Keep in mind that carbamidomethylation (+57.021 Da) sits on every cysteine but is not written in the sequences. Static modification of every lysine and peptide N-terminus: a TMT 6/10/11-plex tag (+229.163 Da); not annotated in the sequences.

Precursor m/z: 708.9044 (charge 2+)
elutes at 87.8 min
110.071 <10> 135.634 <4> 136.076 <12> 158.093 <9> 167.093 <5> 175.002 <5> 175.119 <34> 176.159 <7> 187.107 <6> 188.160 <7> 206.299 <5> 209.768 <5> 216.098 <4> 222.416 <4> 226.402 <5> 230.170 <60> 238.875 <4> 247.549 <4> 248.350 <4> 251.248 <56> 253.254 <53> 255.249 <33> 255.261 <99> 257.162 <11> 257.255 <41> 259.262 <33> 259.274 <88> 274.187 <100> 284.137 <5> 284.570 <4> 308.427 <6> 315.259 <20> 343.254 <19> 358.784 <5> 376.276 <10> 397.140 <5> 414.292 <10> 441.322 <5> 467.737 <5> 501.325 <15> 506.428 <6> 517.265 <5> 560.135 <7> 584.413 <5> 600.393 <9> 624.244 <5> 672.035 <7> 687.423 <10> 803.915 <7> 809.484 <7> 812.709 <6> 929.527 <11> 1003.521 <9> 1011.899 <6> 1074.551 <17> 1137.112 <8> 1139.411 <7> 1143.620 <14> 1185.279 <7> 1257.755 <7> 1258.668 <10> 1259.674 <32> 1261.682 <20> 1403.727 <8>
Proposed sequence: LASVSQGGVDVR
Posterior probability: 0.99
Next best: -
Backbone bonds with an ion: 8 of 11 | Protein: non-specific serine/threonine protein kinase (MGAL_10B038689, A0A8B6E8L2) | Protein's organism: Mytilus galloprovincialis
Fragment annotation: 158.093 (y1-NH3), 175.119 (y1), 230.170 (cleaved tag), 257.162 (y2-NH3), 274.187 (y2), 315.259 (a1), 343.254 (b1), 414.292 (b2), 501.325 (b3), 600.393 (b4), 687.423 (b5), 929.527 (b8), 1003.521 (y10), 1074.551 (y11), 1143.620 (b10)

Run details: Species: Mytilus galloprovincialis. Sample conditions: run type: fraction series; material: hemocytes; tmt mix: 5 control and 5 Vibrio splendidus infected pools; fraction: high pH fraction 4. Enzymatic digestion was performed using trypsin. Spectra were acquired on LTQ Orbitrap Elite.